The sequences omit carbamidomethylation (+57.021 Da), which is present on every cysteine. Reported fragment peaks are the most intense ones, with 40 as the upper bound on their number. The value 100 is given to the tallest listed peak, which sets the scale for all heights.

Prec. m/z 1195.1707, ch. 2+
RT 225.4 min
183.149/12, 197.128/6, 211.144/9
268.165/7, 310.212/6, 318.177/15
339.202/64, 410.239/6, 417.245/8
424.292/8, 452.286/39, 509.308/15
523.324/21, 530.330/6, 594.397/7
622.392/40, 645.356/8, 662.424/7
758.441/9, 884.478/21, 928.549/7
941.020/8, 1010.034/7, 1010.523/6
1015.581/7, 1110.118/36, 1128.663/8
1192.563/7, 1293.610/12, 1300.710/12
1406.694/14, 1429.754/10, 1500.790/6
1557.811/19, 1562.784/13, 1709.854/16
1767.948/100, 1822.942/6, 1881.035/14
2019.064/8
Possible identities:
#1 AVPIQLPIGAEGDLSGIIDLVGNK (confidence 0.99)
Modified residues: none | Molecular formula: C107H181N27O34 | Precursor error: +0.2 ppm | Intensity explained: 80% | Bond coverage: 16 of 23 | Measured neutral mass: 2388.327 Da
Ion assignments:
183.149/12 [internal PI-CO], 197.128/6 [internal VP], 211.144/9 [internal PI]
268.165/7 [b(3)], 310.212/6 [internal VPI], 318.177/15 [y(3)]
339.202/64 [internal PIQ], 410.239/6 [?], 417.245/8 [y(4)]
424.292/8 [?], 452.286/39 [internal PIQL], 509.308/15 [b(5)]
523.324/21 [?], 530.330/6 [y(5)], 594.397/7 [a(6)]
622.392/40 [b(6)], 645.356/8 [y(6)], 662.424/7 [internal PIQLPI]
758.441/9 [y(7)], 884.478/21 [y(18)++], 928.549/7 [y(9)]
941.020/8 [y(19)++], 1010.034/7 [?], 1010.523/6 [?]
1015.581/7 [y(10)], 1110.118/36 [y(22)++], 1128.663/8 [y(11)]
1192.563/7 [?], 1293.610/12 [?], 1300.710/12 [y(13)]
1406.694/14 [?], 1429.754/10 [y(14)], 1500.790/6 [y(15)]
1557.811/19 [y(16)], 1562.784/13 [?], 1709.854/16 [?]
1767.948/100 [y(18)], 1822.942/6 [?], 1881.035/14 [y(19)]
2019.064/8 [?]

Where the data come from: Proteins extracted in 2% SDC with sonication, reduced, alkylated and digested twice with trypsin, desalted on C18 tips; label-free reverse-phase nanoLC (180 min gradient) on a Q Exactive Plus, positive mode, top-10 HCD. The sample: organism: Synechococcus; treatment: cyanophage infection. The enzyme used for digestion was trypsin. Fragmented by HCD.